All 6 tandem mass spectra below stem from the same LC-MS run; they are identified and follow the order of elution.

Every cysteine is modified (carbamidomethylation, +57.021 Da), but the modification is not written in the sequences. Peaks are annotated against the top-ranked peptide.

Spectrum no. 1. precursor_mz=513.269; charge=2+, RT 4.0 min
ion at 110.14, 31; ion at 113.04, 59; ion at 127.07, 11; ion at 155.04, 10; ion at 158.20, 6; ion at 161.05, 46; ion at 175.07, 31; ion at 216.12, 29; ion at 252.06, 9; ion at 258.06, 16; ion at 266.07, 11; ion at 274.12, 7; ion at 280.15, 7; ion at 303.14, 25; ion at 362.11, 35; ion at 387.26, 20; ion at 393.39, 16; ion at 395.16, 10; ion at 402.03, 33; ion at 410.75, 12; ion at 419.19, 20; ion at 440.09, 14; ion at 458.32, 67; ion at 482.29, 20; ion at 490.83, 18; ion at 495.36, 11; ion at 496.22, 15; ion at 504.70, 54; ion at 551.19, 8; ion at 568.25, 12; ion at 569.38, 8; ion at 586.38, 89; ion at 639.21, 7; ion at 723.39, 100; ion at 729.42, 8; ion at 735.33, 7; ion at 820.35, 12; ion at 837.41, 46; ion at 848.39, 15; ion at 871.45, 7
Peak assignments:
175.07: y1
303.14: y2
274.12: b2
458.32: b4
586.38: b5
723.39: b6
362.11: b6^2
158.20: y1-NH3
551.19: y4-NH3
735.33: y6-NH3
848.39: y7-NH3
440.09: y3 or b4-H2O
568.25: y4 or b5-H2O
504.70: precursor-H2O^2
110.14: imm. H
Interpretation: CLPSQHKR, probability 98%
Modifications: only the fixed ones; Intensity explained: 52%; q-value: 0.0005; Neutral mass: 1024.523 Da

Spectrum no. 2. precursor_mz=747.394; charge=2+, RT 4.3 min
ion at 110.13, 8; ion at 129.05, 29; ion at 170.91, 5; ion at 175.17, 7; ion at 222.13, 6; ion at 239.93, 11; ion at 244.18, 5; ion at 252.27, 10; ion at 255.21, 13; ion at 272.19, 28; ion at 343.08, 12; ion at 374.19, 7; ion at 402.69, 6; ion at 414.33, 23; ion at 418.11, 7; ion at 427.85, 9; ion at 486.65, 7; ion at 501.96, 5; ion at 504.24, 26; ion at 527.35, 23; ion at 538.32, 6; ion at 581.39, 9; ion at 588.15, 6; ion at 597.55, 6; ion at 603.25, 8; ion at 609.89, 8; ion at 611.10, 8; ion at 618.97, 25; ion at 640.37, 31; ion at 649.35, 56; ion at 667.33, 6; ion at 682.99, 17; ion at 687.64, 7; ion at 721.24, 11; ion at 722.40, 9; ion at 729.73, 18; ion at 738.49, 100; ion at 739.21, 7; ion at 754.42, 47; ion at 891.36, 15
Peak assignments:
175.17: y1
272.19: y2
343.08: y3
414.33: y4
527.35: y5
640.37: y6
754.42: y7
891.36: y8
618.97: y12^2
682.99: y13^2
603.25: b6
427.85: b8^2
581.39: y11-H2O^2
609.89: y12-H2O^2
374.19: a4
738.49: precursor-H2O^2
110.13: imm. H
Interpretation: EKGSSNHNLLAAPR, probability 99%
Modifications: none; Intensity explained: 58%; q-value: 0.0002; Neutral mass: 1492.773 Da

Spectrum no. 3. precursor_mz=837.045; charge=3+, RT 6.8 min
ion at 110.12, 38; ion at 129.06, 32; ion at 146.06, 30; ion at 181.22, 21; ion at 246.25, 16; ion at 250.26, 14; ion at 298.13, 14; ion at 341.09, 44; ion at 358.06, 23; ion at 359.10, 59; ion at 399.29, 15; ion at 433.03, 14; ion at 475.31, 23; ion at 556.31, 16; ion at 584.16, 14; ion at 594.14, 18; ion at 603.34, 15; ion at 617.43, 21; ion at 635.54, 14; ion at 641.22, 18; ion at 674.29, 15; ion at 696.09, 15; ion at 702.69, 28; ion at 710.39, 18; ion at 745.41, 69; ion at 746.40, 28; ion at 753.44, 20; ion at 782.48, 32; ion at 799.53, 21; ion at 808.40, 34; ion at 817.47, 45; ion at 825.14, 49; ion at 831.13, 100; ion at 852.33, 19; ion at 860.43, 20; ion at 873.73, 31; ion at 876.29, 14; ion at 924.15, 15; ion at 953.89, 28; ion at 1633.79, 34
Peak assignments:
745.41: y6
860.43: y7
1633.79: y15
817.47: y15^2
953.89: y17^2
674.29: y18^3
603.34: b5
876.29: b7
702.69: b12^2
753.44: b13^2
825.14: b15^2
129.06: y1-H2O
399.29: y3-NH3
641.22: y5-NH3
808.40: y15-H2O^2
358.06: b3-H2O
359.10: b3-NH3
873.73: y16^2 or b16-H2O^2
831.13: precursor-H2O^3
110.12: imm. H
746.40: y6 13C
Interpretation: QCSLNCISSGCHTSGDSLELRK, probability 90%
Modifications: only the fixed ones; Intensity explained: 66%; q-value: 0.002; Neutral mass: 2508.113 Da

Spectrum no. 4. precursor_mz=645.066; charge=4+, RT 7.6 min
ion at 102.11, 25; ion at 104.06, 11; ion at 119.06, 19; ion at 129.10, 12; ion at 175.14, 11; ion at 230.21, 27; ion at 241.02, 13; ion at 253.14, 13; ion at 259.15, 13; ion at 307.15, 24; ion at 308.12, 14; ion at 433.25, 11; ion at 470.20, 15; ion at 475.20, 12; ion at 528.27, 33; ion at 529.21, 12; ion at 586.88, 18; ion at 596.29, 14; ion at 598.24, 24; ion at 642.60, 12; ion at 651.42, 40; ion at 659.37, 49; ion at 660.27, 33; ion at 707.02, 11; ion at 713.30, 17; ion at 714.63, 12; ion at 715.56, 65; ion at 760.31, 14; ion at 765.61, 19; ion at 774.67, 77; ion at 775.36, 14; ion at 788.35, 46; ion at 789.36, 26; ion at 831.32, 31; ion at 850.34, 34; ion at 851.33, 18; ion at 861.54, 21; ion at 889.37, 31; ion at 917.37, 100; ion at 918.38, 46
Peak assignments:
307.15: y2
470.20: y3
598.24: y4
713.30: y5
850.34: y6
475.20: y7^2
774.67: y12^2
831.32: y13^2
528.27: b4
659.37: b5
788.35: b6
917.37: b7
129.10: y1-H2O
253.14: b2-NH3
760.31: a6
889.37: a7
104.06: imm. M
529.21: b4 13C
789.36: b6 13C
851.33: y6 13C
918.38: b7 13C
Interpretation: LREEMEEITQQQLVHDKYCK, probability 99%
Modifications: only the fixed ones; Intensity explained: 62%; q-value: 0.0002; Neutral mass: 2576.235 Da

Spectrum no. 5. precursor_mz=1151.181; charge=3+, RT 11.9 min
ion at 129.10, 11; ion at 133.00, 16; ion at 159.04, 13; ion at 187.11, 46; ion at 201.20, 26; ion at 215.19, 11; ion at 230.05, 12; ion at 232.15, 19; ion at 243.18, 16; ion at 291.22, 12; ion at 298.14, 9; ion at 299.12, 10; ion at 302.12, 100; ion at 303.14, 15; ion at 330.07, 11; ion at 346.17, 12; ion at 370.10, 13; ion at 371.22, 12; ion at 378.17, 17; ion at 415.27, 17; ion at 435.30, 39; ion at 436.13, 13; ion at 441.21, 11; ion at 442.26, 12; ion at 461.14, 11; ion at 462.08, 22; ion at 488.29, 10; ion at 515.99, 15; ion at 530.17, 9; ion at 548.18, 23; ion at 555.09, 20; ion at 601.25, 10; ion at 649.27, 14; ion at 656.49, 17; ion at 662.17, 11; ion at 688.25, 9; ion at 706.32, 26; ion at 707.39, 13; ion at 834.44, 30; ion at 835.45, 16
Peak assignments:
291.22: y3
378.17: y4
435.30: y5
548.18: y6
649.27: y7
706.32: y8
834.44: y9
656.49: y14^2
187.11: b2
302.12: b3
415.27: b4
129.10: y1-H2O
159.04: a2
436.13: y5 13C
707.39: y8 13C
835.45: y9 13C
Interpretation: GEDLCANDSYVTIQNSELMSGSMDKGTLGSGSK, probability 90%
Modifications: only the fixed ones; Intensity explained: 56%; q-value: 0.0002; Neutral mass: 3450.521 Da

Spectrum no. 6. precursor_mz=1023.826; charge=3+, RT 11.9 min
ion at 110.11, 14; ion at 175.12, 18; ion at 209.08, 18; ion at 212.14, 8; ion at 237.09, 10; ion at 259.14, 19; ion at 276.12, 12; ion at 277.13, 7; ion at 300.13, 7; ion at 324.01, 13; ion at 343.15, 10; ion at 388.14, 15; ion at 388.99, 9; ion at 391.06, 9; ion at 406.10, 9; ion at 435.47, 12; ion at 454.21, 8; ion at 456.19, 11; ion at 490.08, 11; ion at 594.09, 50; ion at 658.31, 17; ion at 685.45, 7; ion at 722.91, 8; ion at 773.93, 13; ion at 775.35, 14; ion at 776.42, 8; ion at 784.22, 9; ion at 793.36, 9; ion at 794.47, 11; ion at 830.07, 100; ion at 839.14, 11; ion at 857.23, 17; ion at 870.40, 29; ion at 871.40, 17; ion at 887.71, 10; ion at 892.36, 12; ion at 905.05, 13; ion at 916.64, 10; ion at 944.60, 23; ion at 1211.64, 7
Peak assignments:
175.12: y1
276.12: y2
870.40: y8
594.09: y10^2
722.91: y12^2
830.07: y14^2
887.71: y15^2
944.60: y16^2
784.22: y20^3
406.10: b3
857.23: b7
388.14: b3-H2O
839.14: b7-H2O
259.14: b2 or y2-NH3
658.31: y6-H2O or y11^2
110.11: imm. H
871.40: y8 13C
Interpretation: EEM[Oxidation]QDAHVILNDITEECRPPSSLITR, probability 99%
Modifications: oxidation on M3; Intensity explained: 62%; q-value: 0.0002; Neutral mass: 3068.456 Da

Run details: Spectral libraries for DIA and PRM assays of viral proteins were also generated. Enzymatic digestion was performed using trypsin. Instrument used: Orbitrap Fusion Lumos. Fragment m/z values are accurate only to about 0.5.